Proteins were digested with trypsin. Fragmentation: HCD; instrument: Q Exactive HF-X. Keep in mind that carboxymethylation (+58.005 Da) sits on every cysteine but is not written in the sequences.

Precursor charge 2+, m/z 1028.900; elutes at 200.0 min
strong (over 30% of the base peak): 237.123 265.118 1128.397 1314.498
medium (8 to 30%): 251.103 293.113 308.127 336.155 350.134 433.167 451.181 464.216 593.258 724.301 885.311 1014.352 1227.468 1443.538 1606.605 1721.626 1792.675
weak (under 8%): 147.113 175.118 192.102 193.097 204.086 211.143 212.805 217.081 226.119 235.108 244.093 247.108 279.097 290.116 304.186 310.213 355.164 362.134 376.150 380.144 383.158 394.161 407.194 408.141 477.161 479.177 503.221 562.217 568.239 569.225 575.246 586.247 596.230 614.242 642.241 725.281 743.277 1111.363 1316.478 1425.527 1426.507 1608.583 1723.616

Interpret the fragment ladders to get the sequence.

Precursor (2+) at m/z 1028.900: neutral mass 2055.785 Da.

The y ions, taken from the C-terminus, build up from water plus a proton (19.018):
y1 147.113: +128.095 = K
y2 308.127: +161.014 = C(+58.01)
y3 407.194: +99.067 = V
y4 464.216: +57.022 = G
y5 593.258: +129.042 = E
y6 724.301: +131.043 = M
y7 885.311: +161.010 = C(+58.01)
y8 1014.352: +129.041 = E
y9 1128.397: +114.045 = N
y10 1227.468: +99.071 = V
y11 1314.498: +87.030 = S
y12 1443.538: +129.040 = E
y13 1606.605: +163.067 = Y
y14 1721.626: +115.021 = D
y15 1792.675: +71.049 = A
Delta (MH+ - last y): 264.12 = maybe T + Y; order not shown

In the b series, reading runs from the N-terminus and begins at a proton (1.007):
b2 265.118: +264.111 = maybe T + Y; order not shown
b3 336.155: +71.037 = A
b4 451.181: +115.026 = D
b5 614.242: +163.061 = Y

These singly charged ions give only part of the sequence: (264.111 Da)ADYESVNECMEGVCK.

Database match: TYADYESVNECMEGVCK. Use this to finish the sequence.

Gap 264.111 -> TY (264.111)
Total: 2055.775 Da calculated, 2055.785 Da from the precursor.

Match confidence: almost certain, 99%
What each peak is: 147.113 (y1); 308.127 (y2); 407.194 (y3); 464.216 (y4); 593.258 (y5); 724.301 (y6); 885.311 (y7); 1014.352 (y8); 1128.397 (y9); 1227.468 (y10); 1314.498 (y11); 1443.538 (y12); 1606.605 (y13); 1721.626 (y14); 1792.675 (y15); 265.118 (b2); 336.155 (b3); 451.181 (b4); 614.242 (b5); 290.116 (y2-H2O); 575.246 (y5-H2O); 1111.363 (y9-NH3); 1425.527 (y12-H2O); 1426.507 (y12-NH3); 247.108 (b2-H2O); 433.167 (b4-H2O); 596.230 (b5-H2O); 725.281 (b6-H2O); 237.123 (a2); 586.247 (a5); 217.081 (internal ES); 235.108 (internal YA); 244.093 (internal NE); 251.103 (internal DY-CO); 279.097 (internal DY); 293.113 (internal YE); 350.134 (internal YAD); 362.134 (internal YES-H2O); 380.144 (internal YES); 408.141 (internal DYE); 479.177 (internal ADYE)